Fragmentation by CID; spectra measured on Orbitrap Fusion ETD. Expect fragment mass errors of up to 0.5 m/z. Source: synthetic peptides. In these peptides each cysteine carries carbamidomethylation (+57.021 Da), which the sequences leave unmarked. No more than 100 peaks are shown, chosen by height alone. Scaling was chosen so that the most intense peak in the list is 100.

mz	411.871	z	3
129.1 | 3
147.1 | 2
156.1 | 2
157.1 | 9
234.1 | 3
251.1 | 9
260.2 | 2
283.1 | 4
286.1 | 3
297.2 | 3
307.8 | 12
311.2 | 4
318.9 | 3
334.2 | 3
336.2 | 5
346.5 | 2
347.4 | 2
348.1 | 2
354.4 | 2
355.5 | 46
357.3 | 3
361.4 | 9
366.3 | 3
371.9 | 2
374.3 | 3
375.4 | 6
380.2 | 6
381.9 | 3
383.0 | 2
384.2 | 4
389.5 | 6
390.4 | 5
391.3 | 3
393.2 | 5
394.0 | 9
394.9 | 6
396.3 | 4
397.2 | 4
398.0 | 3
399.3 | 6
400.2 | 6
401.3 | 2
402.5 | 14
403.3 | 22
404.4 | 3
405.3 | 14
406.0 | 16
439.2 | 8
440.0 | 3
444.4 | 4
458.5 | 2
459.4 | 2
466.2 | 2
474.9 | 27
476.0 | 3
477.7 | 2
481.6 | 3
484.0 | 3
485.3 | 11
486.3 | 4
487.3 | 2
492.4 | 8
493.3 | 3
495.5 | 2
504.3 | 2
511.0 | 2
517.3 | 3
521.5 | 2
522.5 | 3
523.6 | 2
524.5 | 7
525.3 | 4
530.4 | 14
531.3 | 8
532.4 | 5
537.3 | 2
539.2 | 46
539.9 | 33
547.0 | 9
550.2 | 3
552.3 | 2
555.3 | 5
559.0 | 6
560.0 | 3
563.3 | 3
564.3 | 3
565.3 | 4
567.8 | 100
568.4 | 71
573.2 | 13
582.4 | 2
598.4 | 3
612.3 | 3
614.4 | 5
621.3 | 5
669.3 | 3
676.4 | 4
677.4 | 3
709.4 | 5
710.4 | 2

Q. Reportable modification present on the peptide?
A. Negative.

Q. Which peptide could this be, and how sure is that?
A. VGEAAHALGNTGH [99%]

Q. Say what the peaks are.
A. 567.8 y12++, 539.2 y11++, 474.9 y10++, 406.0 precursor-H2O+++, 530.4 y11-H2O++, 485.3 y5, 157.1 b2, 565.3 b6, 486.3 y5 isotope, 286.1 b3, 598.4 y6, 669.3 y7, 357.3 b4, 156.1 y1

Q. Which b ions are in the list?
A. b2, b3, b4 and b6.